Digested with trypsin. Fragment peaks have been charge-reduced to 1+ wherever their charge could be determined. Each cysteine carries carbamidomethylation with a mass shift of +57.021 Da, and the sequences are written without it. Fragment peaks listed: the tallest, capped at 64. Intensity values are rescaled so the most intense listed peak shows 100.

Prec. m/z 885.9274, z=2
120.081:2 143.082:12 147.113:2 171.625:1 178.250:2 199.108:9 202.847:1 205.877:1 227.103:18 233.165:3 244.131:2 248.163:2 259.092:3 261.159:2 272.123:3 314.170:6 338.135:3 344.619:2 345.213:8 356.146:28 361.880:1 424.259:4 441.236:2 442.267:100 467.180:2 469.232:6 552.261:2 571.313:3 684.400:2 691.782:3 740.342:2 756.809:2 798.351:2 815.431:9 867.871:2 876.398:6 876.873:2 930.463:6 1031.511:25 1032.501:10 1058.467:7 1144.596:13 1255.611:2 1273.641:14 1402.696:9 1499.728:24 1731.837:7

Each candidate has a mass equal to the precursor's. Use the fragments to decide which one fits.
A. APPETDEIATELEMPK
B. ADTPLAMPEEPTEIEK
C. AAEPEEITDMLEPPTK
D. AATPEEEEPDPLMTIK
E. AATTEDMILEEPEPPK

Answer: C
Matched b and y ions: 1 for A, 1 for B, 16 for C, 3 for D and 3 for E.

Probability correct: 99%
Fragment assignments: 143.08 -> b2, 147.11 -> y1, 199.11 -> int. PT, 227.10 -> int. EP, 244.13 -> a3, 248.16 -> y2, 259.09 -> int. EE, 272.12 -> b3, 338.14 -> int. EPE-H2O, 345.21 -> y3, 356.15 -> int. EPE, 424.26 -> y4-H2O, 442.27 -> y4, 469.23 -> int. PEEI, 571.31 -> y5, 684.40 -> y6, 740.34 -> b7, 815.43 -> y7, 930.46 -> y8, 1031.51 -> y9, 1144.60 -> y10, 1255.61 -> y11-H2O, 1273.64 -> y11, 1402.70 -> y12, 1499.73 -> y13